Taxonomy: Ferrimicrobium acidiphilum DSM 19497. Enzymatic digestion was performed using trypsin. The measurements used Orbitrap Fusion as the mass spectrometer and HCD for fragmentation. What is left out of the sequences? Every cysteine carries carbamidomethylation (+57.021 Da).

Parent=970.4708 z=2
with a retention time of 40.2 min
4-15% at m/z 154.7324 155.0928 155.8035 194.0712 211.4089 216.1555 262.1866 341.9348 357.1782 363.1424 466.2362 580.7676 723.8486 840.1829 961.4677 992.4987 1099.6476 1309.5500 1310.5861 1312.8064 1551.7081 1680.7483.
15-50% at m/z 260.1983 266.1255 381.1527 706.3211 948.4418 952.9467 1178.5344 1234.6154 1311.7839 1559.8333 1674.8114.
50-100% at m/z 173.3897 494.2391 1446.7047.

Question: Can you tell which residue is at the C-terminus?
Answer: Residue: lysine (K).

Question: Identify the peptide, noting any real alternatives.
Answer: HQDLPN(deam)LETEMLEEIK
Posterior probability: 99%

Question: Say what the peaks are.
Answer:
1446.7047 y12
494.2391 b4
1674.8114 y14
266.1255 b2
381.1527 b3
1178.5344 b10
1234.6154 y10
706.3211 b6
260.1983 y2
948.4418 b8
363.1424 b3-H2O
723.8486 y12(2+)
1309.5500 b11
580.7676 b10-H2O(2+)
1551.7081 b13
1680.7483 b14
357.1782 int. QDL
961.4677 precursor-H2O(2+)
992.4987 y8

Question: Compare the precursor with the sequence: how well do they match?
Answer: Calculation gives m/z 970.4695, hence an error of +1.3 ppm.

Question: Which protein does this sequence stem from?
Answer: DNA-directed RNA polymerase subunit beta' (rpoC, A0A0D8FX28), residues 152 to 167.